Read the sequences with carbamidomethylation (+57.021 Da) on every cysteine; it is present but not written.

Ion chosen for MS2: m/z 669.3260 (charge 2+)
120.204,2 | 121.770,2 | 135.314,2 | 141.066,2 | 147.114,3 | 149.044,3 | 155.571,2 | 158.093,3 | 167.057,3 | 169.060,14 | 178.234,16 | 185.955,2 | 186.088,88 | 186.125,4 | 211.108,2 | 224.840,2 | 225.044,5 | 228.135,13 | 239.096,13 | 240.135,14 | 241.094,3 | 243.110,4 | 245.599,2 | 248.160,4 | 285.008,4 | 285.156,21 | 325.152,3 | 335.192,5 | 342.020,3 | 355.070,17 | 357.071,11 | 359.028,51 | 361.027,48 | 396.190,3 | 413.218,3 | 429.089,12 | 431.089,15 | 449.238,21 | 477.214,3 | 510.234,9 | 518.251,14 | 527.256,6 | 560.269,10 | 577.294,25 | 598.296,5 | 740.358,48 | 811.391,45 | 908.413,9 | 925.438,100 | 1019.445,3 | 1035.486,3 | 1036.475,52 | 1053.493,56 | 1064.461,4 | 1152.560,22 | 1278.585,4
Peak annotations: {"147.114": "y1 +K", "248.160": "y2 +T", "335.192": "y3 +S", "449.238": "y4 +N", "577.294": "y5 +Q", "740.358": "y6 +Y", "811.391": "y7 +A", "925.438": "y8 +N", "1053.493": "y9 +Q", "1152.560": "y10 +V", "186.088": "b2 +AN", "285.156": "b3 +V", "413.218": "b4 +Q", "527.256": "b5 +N", "598.296": "b6 +A", "560.269": "y5-NH3", "908.413": "y8-NH3", "1035.486": "y9-H2O", "1036.475": "y9-NH3", "518.251": "y9-H2O^2", "169.060": "b2-NH3", "396.190": "b4-NH3", "510.234": "b5-NH3", "158.093": "a2", "228.135": "internal VQ", "243.110": "internal QN"}
Ranked matches:
- ANVQNAYQNSTK	99%
Modified residues: none
Chemical formula: C55H88N18O21
Matched intensity: 70%
Cleavages seen: 10 of 11
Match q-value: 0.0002
Protein: Vacuolar protein sorting-associated protein 13 (LOC113507727, A0A7E5X254)
Location: 1201-1212
Organism: Trichoplusia ni
Order taken from the database: A1-N2

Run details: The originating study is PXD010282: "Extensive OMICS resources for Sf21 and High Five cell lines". The study covers Spodoptera frugiperda and Trichoplusia ni. Sample details: strain: High Five; material: cells; extract: tryptic peptides, high pH reversed-phase prefractionated; method: MaxQuant Andromeda peak list, HCD FTMS. Enzymatic digestion was performed using trypsin. Peaks come from MaxQuant's processed lists, in which most multiply charged fragments are given as 1+.